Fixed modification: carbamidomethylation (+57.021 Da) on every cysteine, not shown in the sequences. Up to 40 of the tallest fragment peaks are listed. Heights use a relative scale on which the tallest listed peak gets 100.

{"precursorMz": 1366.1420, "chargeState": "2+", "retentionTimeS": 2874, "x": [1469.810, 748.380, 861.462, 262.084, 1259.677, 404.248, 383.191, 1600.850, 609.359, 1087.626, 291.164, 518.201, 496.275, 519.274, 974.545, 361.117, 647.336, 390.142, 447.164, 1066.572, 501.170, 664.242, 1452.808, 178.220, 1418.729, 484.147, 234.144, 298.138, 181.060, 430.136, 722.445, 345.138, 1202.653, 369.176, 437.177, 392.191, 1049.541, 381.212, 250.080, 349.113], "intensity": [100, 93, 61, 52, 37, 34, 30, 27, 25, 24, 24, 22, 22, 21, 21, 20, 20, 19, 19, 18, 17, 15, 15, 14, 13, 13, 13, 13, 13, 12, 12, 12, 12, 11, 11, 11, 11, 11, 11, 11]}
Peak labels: 234.144: y2; 262.084: b2; 291.164: y3; 345.138: int. TQD; 383.191: int. PLGD; 390.142: b3; 404.248: y4; 430.136: b4-NH3; 447.164: b4; 496.275: int. PLGDL; 501.170: b5-NH3; 518.201: b5; 519.274: y5; 609.359: int. PLGDLL; 647.336: y6; 664.242: b6-NH3; 748.380: y7; 861.462: y8; 974.545: y9; 1087.626: y10; 1202.653: y11; 1259.677: y12; 1469.810: y14; 1600.850: y15
Plausible peptides:
* NM(ox)QGAYSESFMPLGDLLLTQDLGSK [0.99]
Modifications: oxidation on M2; Theoretical neutral mass: 2730.2881 Da; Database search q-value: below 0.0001; From protein: Candidate alpha-L-fucosidase Glycoside hydrolase family 95 (Fjoh_3112, A5FF87); Location: 107-131; Organism: Flavobacterium johnsoniae; Order not fixed by the main ion series: N1-M2, Y6-F10, P12-L13, S24-K25

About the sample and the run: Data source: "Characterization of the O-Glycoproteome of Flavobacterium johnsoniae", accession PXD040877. The material is from Flavobacterium johnsoniae UW101. Recorded for this sample: strain: UW101; material: soluble fraction; extract: SDS-PAGE gel bands, trypsin digest. The proteins had been digested by trypsin. Instrument used: Orbitrap Fusion Lumos.